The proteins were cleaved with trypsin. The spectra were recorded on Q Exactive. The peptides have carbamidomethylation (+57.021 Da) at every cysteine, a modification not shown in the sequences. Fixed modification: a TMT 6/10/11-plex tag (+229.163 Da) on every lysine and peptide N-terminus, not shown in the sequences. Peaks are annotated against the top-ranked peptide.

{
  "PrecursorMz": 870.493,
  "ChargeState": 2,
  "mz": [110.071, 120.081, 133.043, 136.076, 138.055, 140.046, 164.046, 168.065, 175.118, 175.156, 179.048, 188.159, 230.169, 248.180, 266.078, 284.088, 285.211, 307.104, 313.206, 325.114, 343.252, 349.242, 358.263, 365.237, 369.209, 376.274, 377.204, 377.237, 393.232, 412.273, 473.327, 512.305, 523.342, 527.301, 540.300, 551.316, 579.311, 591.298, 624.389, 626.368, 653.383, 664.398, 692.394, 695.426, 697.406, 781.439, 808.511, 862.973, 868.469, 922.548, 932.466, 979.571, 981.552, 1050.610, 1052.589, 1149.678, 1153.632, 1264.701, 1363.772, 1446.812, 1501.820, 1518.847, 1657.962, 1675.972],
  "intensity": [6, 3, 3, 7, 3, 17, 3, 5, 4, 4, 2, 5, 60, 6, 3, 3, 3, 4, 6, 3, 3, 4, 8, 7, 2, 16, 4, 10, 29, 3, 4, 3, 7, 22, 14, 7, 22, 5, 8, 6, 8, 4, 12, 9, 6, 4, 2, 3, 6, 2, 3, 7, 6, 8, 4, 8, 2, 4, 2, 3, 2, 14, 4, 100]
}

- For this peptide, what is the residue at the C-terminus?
  K, lysine.

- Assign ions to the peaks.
  y(1) +K = 376.274; y(2) +F = 523.342; y(3) +T = 624.389; y(4) +A = 695.426; y(5) +I = 808.511; y(6) +N = 922.548; y(7) +G = 979.571; y(8) +A = 1050.610; y(9) +V = 1149.678; y(10) +D = 1264.701; y(11) +V = 1363.772; b(1) +M(+15.99) = 377.204; b(3) +VD = 591.298; b(7) = 932.466; y(1)-H2O = 358.263; b(2)-CH4SO = 412.273; b(3)-CH4SO = 527.301; b(4)-CH4SO = 626.368; b(5)-CH4SO = 697.406; b(7)-CH4SO = 868.469; b(8)-CH4SO = 981.552; b(9)-CH4SO = 1052.589; b(10)-CH4SO = 1153.632; F immonium = 120.081; tag ion = 230.169

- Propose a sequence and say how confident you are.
  M(+15.99)VDVAGNIATFK
Certainty: 99%

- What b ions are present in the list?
  b1, b3 and b7.

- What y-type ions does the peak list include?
  y1, y2, y3, y4, y5, y6, y7, y8, y9, y10 and y11.

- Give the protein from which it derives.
  Uncharacterized protein (NEMVEDRAFT_v1g239814, A7RPN4), residues 436 to 447.

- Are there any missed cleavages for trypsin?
  None.